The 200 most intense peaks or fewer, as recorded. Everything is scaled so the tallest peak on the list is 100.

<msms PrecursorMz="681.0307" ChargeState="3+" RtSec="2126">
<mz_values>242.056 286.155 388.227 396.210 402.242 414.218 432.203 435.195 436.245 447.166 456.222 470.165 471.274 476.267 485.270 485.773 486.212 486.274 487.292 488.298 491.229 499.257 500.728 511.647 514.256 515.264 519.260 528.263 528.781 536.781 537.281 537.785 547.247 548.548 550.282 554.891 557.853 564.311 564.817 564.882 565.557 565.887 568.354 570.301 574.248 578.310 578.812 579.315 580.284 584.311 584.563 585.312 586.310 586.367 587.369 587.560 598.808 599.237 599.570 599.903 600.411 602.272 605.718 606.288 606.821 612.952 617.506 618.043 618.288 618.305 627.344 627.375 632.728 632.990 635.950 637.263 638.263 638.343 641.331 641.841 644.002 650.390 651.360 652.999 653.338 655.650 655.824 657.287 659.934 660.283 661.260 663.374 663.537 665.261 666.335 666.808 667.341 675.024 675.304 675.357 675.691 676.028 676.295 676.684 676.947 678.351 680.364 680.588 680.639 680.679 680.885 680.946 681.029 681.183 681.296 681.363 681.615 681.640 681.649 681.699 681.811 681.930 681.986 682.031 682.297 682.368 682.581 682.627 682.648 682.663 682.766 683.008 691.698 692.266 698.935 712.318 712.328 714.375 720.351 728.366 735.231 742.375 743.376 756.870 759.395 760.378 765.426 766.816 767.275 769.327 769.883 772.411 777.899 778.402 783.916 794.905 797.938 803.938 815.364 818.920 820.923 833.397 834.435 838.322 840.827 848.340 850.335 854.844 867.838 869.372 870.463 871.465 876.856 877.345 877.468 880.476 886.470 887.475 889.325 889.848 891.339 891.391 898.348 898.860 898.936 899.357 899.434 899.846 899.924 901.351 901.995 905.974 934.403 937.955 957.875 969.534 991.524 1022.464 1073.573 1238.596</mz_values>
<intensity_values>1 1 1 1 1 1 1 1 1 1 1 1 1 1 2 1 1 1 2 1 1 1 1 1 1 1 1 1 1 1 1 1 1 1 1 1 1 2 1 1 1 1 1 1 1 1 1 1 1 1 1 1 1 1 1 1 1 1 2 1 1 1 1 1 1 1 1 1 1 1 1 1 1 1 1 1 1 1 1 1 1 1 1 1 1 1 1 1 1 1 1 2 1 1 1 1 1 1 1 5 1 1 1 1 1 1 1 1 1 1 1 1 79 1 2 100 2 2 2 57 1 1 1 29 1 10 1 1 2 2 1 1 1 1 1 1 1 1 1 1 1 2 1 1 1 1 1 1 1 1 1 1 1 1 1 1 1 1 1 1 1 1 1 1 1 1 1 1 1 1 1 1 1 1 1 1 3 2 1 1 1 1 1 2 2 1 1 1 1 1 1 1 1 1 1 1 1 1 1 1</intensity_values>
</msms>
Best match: RDEILDKVWGNEVVVGGR
Reliability: near certain
Mods: none | Molecular formula: C89H145N27O28 | Calculated mass: 2040.0752 Da | Cleavages seen: 10 of 17 | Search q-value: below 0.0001 | Measured neutral mass: 2040.070 Da | Order not fixed by the main ion series: R1-I4, N11-E12, V15-R18
Peaks accounted for:
  388.227 y4
  476.267 b8-H2O 2+
  485.270 b8 2+
  485.773 b8 2+ iso1
  486.274 b8 2+ iso2
  487.292 y5
  488.298 y5 iso1
  514.256 b4
  528.263 y10-NH3 2+
  536.781 y10 2+
  537.281 y10 2+ iso1
  537.785 y10 2+ iso2
  578.310 b9 2+
  578.812 b9 2+ iso1
  579.315 b9 2+ iso2
  586.310 y11 2+
  586.367 y6
  587.369 y6 iso1
  606.821 b10 2+
  627.344 b5
  641.841 y12-NH3 2+
  675.024 prec-H2O 3+
  675.357 prec-NH3 3+
  675.691 prec-NH3 3+ iso1
  676.028 prec-NH3 3+ iso2
  681.029 prec 3+
  681.363 prec 3+ iso1
  714.375 a6
  728.366 b12 2+
  742.375 b6
  743.376 b6 iso1
  777.899 b13 2+
  778.402 b13 2+ iso1
  818.920 b14-NH3 2+
  870.463 b7
  871.465 b7 iso1
  886.470 y9
  887.475 y9 iso1
  969.534 b8

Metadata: Derived from Flavobacterium sp. F52. The sample: material: whole cells; medium: minimal A medium with glucose. Proteolytic enzyme: trypsin. These spectra were measured on Orbitrap Fusion.